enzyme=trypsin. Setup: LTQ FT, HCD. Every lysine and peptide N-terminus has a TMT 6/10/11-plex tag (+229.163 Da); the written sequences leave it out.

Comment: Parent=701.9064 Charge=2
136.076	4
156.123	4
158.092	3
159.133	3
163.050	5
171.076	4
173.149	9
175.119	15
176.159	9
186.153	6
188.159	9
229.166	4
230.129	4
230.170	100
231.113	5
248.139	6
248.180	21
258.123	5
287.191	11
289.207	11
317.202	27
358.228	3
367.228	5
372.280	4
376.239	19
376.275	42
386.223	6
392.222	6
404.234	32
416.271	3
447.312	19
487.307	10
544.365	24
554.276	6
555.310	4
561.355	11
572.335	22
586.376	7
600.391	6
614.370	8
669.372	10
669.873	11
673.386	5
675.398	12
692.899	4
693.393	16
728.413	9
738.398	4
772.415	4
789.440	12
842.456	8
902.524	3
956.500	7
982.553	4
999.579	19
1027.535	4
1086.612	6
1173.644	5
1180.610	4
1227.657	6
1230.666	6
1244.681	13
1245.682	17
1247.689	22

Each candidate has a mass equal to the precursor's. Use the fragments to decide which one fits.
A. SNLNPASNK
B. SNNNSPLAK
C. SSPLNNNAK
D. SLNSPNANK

The peptide is SSPLNNNAK (C).

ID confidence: 99%
Assigned peaks: 230.17: intact tag, 289.21: a1, 317.20: b1, 376.24: a2, 376.28: y1, 386.22: b2-H2O, 404.23: b2, 447.31: y2, 561.36: y3, 586.38: a4, 614.37: b4, 675.40: y4, 692.90: precursor-H2O++, 693.39: precursor-NH3++, 728.41: b5, 772.42: y5-NH3, 789.44: y5, 842.46: b6, 902.52: y6, 956.50: b7, 982.55: y7-NH3, 999.58: y7, 1027.54: b8, 1086.61: y8